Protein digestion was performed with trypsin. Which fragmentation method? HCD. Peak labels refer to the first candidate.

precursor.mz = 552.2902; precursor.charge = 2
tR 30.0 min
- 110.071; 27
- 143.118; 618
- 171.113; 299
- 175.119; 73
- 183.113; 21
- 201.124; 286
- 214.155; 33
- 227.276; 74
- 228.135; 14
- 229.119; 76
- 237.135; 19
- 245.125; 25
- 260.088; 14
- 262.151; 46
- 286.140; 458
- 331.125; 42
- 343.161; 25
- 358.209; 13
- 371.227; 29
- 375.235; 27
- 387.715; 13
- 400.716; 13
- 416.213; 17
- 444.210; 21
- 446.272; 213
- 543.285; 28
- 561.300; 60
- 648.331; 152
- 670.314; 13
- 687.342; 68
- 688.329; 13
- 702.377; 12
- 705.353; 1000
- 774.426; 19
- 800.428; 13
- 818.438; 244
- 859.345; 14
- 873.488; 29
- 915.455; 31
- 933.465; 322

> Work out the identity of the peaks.
a2 at 143.12 | b2 at 171.11 | y1 at 175.12 | int IS-H2O at 183.11 | int IS at 201.12 | int LD at 229.12 | y2-NH3 at 245.13 | int GSD at 260.09 | y2 at 262.15 | b3 at 286.14 | int GSDA at 331.13 | y3-NH3 at 358.21 | y3 at 375.24 | y8-H2O²⁺ at 400.72 | y4 at 446.27 | y5 at 561.30 | y6 at 648.33 | y7-H2O at 687.34 | y7-NH3 at 688.33 | y7 at 705.35 | y8-H2O at 800.43 | y8 at 818.44 | y9-H2O at 915.46 | y9 at 933.47

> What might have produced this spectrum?
GLDIGSDAISR, 0.99

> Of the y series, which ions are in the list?
y1, y2, y3, y4, y5, y6, y7, y8 and y9.

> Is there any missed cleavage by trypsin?
It has none.